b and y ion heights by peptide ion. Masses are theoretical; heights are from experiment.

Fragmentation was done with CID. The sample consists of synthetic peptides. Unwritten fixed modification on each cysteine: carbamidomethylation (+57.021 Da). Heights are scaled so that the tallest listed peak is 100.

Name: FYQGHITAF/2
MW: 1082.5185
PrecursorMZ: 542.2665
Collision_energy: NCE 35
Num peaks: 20
166.086 34 y1
237.123 29 y2
311.139 31 b2
338.171 7 y3
373.685 1 b6 2+
387.201 5 y7 2+
424.208 5 b7 2+
439.198 12 b3
451.255 20 y4
459.727 55 b8 2+
468.732 8 y8 2+
496.219 2 b4
588.314 4 y5
633.278 13 b5
645.336 37 y6
746.362 27 b6
773.394 74 y7
847.410 60 b7
918.447 100 b8
936.457 7 y8

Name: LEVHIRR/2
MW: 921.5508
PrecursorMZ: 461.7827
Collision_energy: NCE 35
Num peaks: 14
175.119 24 y1
243.134 14 b2
291.185 13 y4 2+
331.220 6 y2
340.719 100 y5 2+
342.202 3 b3
374.727 3 b6 2+
405.241 6 y6 2+
444.304 24 y3
479.261 5 b4
581.363 5 y4
592.345 7 b5
680.431 2 y5
748.446 23 b6

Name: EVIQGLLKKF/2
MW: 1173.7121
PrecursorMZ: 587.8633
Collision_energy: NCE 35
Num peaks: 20
229.118 16 b2
294.181 31 y2
342.202 9 b3
417.266 9 y7 2+
422.276 34 y3
441.276 16 b8 2+
470.261 22 b4
473.808 72 y8 2+
505.324 100 b9 2+
523.342 50 y9 2+
527.282 6 b5
535.360 16 y4
640.366 16 b6
648.444 6 y5
705.466 44 y6
753.451 28 b7
833.524 19 y7
881.545 12 b8
946.608 22 y8
1009.640 19 b9

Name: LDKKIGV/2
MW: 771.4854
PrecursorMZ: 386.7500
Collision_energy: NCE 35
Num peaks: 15
118.086 2 y1
175.108 8 y2
229.118 34 b2
272.694 63 y5 2+
288.192 5 y3
299.700 1 b5 2+
328.211 7 b6 2+
330.208 56 y6 2+
357.213 2 b3
416.287 21 y4
485.308 5 b4
544.382 100 y5
598.392 11 b5
655.414 5 b6
659.409 40 y6

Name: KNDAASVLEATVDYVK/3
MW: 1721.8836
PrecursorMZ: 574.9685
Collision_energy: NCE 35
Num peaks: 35
215.108 3 b4 2+
243.145 7 b2
246.181 5 y2
343.677 22 b7 2+
358.172 3 b3
362.697 3 y6 2+
398.216 7 y7 2+
400.219 36 b8 2+
409.245 16 y3
429.209 9 b4
462.737 12 y8 2+
464.740 67 b9 2+
500.246 55 b5
519.279 21 y9 2+
524.271 43 y4
550.783 67 b11 2+
568.814 5 y10 2+
587.278 9 b6
600.317 16 b12 2+
612.330 3 y11 2+
623.340 55 y5
657.830 29 b13 2+
683.367 3 y13 2+
686.347 79 b7
724.388 67 y6
739.362 29 b14 2+
740.880 9 y14 2+
788.896 100 b15 2+
795.425 50 y7
797.902 3 y15 2+
799.431 29 b8
924.467 31 y8
928.473 12 b9
999.511 3 b10
1037.551 3 y9

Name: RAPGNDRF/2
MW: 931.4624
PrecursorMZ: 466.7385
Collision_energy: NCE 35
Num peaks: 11
166.086 6 y1
228.146 15 b2
304.643 12 y5 2+
322.187 97 y2
353.169 12 y6 2+
384.199 79 b7 2+
437.214 21 y3
496.263 6 b5
611.290 100 b6
705.331 26 y6
776.369 18 y7

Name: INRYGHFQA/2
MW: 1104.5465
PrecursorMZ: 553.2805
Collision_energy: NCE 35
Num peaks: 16
218.114 3 y2
365.182 5 y3
371.193 4 b6 2+
384.235 5 b3
439.717 1 y7 2+
444.727 12 b7 2+
496.738 7 y8 2+
502.241 6 y4
508.757 100 b8 2+
547.299 4 b4
604.320 5 b5
722.326 6 y6
741.379 25 b6
878.427 3 y7
888.448 21 b7
992.470 1 y8

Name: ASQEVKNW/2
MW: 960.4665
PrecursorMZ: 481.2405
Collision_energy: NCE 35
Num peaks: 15
159.076 12 b2
205.097 29 y1
287.135 5 b3
319.140 28 y2
379.196 7 b7 2+
402.206 100 y6 2+
416.178 34 b4
445.722 31 y7 2+
447.235 66 y3
515.246 48 b5
546.303 53 y4
643.341 12 b6
675.346 59 y5
757.384 50 b7
803.405 12 y6

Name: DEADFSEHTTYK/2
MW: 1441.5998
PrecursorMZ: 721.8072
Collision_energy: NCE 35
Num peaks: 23
245.077 30 b2
310.176 8 y2
316.114 10 b3
411.224 14 y3
431.141 21 b4
506.740 22 y8 2+
512.271 24 y4
564.254 22 y9 2+
578.209 8 b5
599.772 100 y10 2+
649.330 30 y5
664.294 37 y11 2+
665.241 15 b6
778.373 31 y6
794.284 5 b7
865.405 96 y7
931.343 21 b8
1012.473 79 y8
1032.391 14 b9
1127.500 45 y9
1133.438 13 b10
1198.537 30 y10
1296.501 14 b11

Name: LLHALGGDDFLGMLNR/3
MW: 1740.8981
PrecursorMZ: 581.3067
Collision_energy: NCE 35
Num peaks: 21
289.162 8 y2
352.200 10 y6 2+
402.246 19 y3
425.734 3 y7 2+
446.730 4 b9 2+
520.264 36 b10 2+
533.286 14 y4
540.761 1 y9 2+
548.355 3 b5
569.271 4 y10 2+
590.308 100 y5
605.377 17 b6
662.398 2 b7
670.837 27 b13 2+
689.843 1 y13 2+
703.392 14 y6
727.379 16 b14 2+
784.401 4 b15 2+
850.460 1 y7
892.452 5 b9
1039.521 27 b10

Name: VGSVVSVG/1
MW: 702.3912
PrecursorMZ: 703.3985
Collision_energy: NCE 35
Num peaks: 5
343.198 16 b4
361.208 7 y4
442.266 42 b5
529.298 37 b6
628.366 100 b7